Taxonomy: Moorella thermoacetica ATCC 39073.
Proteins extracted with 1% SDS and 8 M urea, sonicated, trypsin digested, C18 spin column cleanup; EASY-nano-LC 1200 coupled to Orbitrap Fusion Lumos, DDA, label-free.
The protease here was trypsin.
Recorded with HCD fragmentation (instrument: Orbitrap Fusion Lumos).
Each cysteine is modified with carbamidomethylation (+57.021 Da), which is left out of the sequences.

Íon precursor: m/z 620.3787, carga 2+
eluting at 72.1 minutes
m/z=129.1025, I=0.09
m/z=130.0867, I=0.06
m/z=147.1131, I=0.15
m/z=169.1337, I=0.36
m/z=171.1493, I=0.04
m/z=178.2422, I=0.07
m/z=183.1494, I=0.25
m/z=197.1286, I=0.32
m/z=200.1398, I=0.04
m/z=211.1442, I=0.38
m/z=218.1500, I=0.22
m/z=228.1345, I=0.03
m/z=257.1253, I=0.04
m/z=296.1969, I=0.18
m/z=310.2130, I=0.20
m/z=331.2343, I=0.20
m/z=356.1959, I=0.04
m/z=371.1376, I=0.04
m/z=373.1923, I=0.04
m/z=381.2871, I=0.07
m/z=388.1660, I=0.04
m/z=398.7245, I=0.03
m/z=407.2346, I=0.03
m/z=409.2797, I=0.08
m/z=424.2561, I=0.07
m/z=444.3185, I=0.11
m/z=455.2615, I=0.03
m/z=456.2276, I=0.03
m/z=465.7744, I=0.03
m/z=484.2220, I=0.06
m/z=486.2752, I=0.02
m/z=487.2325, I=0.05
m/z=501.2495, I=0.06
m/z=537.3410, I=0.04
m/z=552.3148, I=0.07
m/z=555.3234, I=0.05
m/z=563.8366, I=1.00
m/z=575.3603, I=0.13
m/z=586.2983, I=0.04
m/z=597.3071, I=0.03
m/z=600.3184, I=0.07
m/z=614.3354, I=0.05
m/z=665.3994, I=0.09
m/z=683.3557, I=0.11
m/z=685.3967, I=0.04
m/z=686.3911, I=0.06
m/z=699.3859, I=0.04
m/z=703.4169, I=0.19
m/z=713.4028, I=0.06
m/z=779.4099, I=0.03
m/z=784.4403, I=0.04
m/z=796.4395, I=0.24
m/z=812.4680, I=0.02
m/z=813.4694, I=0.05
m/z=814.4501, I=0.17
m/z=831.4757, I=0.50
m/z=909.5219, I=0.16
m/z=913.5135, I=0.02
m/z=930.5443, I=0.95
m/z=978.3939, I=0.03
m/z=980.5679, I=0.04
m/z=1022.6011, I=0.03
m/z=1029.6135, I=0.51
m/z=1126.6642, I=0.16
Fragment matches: y1 at 147.1131; y2 at 218.1500; y3 at 331.2343; y4 at 444.3185; y5 at 575.3603; y6 at 703.4169; y7 at 831.4757; y8 at 930.5443; y8^2+ at 465.7744; y9 at 1029.6135; y10 at 1126.6642; y10^2+ at 563.8366; b2 at 211.1442; b3 at 310.2130; b4 at 409.2797; b5 at 537.3410; b6 at 665.3994; b7 at 796.4395; b8 at 909.5219; b9 at 1022.6011; y1-H2O at 129.1025; y1-NH3 at 130.0867; y2-H2O at 200.1398; y6-NH3 at 686.3911; y7-NH3 at 814.4501; y8-NH3 at 913.5135; y10-NH3^2+ at 555.3234; b7-NH3 at 779.4099; a2 at 183.1494; a4 at 381.2871; internal PV-CO at 169.1337; internal PV at 197.1286; internal VQ at 228.1345; internal QQ at 257.1253; internal PVV at 296.1969; internal VQQ at 356.1959; internal QMI at 373.1923; internal QQM at 388.1660; internal PVVQ at 424.2561; internal VVQQ at 455.2615; internal QMIL at 486.2752; internal VQQM at 487.2325; internal QQMI at 501.2495; internal PVVQQ at 552.3148; internal PVVQQM at 683.3557
Best match: LPVVQQMILAK - 99%
Precursor error: +0.6 ppm | Matched intensity: 91% | Cleavages seen: 10 of 10 | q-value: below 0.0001 | Precursor neutral mass: 1238.743 Da | Order taken from the database: none